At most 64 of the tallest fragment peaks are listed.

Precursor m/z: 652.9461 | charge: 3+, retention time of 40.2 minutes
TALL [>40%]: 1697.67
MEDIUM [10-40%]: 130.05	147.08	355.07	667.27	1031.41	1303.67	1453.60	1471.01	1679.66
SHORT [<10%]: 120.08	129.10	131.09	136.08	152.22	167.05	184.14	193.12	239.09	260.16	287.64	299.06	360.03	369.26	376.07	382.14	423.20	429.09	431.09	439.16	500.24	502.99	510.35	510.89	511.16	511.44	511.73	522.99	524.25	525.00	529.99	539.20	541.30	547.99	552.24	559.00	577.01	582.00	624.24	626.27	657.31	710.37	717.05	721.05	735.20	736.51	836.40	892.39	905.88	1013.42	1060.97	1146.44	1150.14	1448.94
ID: DEHGIDPTGTYHGDSDLQ
Confidence: 0.90
Could also be: none found
Mass error: +1.6 ppm
Explained intensity: 46%
Bond coverage: 6 of 17
Neutral mass: 1955.816 Da
Order not fixed by the main ion series: D1-H3, P7-D16
Peak assignments: 1697.67 = b16; 130.05 = y1-NH3; 147.08 = y1; 667.27 = b6; 1679.66 = b16-H2O; 382.14 = b3; 552.24 = b5; 136.08 = imm(Y); 905.88 = b17²⁺; 439.16 = b4; 423.20 = internal HGID; 524.25 = a5; 260.16 = y2

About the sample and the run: Sample source (organism): Homo sapiens. Cell pellets lysed in IGEPAL buffer; serial immunoaffinity capture (BB7.2 then W6/32); acid elution, 5 kDa filter, C18 desalting, iRT spike; nanoLC-MS/MS on Q Exactive Plus, DDA, HCD. Experimental condition: strain: SU-DIPG35; material: cultured cells; health: diffuse intrinsic pontine glioma; medium: tumor stem medium; extract: HLA-A2 peptide pull-down (BB7.2); method: Q Exactive Plus, nanoLC-MS/MS DDA. Sample preparation did not include digestion with a protease.